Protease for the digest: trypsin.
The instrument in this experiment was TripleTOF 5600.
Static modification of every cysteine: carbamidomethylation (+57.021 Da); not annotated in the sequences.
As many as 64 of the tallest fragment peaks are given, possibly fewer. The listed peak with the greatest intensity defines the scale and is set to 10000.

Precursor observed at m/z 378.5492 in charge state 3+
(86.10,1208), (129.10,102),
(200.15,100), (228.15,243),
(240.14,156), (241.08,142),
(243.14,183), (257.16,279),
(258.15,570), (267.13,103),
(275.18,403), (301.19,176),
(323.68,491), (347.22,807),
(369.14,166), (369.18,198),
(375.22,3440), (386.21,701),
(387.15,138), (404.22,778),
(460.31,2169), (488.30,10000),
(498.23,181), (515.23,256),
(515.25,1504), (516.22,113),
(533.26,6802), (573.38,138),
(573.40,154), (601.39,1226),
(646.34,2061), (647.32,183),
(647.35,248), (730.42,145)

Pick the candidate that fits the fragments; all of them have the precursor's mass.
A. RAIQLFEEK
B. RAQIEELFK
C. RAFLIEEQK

C, RAFLIEEQK.

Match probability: 99%
Marked peaks:
imm(L/I)	86.10
y(1)-H2O	129.10
a(2)	200.15
b(2)	228.15
internal IE	243.14
y(2)-H2O	257.16
y(2)-NH3	258.15
y(4)^2	267.13
y(2)	275.18
b(5)^2	301.19
y(5)^2	323.68
a(3)	347.22
internal EEQ-H2O	369.14
b(3)	375.22
y(3)-H2O	386.21
internal EEQ	387.15
y(3)	404.22
a(4)	460.31
b(4)	488.30
y(4)-H2O	515.25
y(4)-NH3	516.22
y(4)	533.26
b(5)	601.39
y(5)	646.34
b(6)	730.42